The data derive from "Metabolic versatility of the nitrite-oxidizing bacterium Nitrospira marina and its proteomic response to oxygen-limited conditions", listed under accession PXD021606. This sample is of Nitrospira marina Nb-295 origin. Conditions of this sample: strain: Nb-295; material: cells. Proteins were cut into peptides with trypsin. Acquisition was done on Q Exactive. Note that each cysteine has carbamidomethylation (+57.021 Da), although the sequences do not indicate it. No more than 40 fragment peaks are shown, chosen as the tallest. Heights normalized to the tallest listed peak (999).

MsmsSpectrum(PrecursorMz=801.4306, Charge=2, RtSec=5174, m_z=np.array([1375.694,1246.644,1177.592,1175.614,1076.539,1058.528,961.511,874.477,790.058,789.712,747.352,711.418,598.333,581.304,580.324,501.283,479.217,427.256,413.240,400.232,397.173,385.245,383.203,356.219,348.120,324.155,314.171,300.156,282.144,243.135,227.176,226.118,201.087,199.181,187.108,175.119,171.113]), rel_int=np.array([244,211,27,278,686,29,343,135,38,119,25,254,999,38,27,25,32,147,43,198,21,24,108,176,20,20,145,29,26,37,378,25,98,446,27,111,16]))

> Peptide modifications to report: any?
The answer is no.

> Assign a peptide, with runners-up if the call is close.
LLDAVDTYIPTPQR (high, 99%)

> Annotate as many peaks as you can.
171.113 int. AV; 175.119 y1; 199.181 a2; 226.118 int. PQ; 227.176 b2; 300.156 int. LDA; 383.203 y3-NH3; 385.245 a4; 400.232 y3; 413.240 b4; 479.217 int. VDTY; 501.283 y4; 580.324 y5-H2O; 581.304 y5-NH3; 598.333 y5; 711.418 y6; 874.477 y7; 1375.694 y12

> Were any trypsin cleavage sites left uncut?
No missed sites.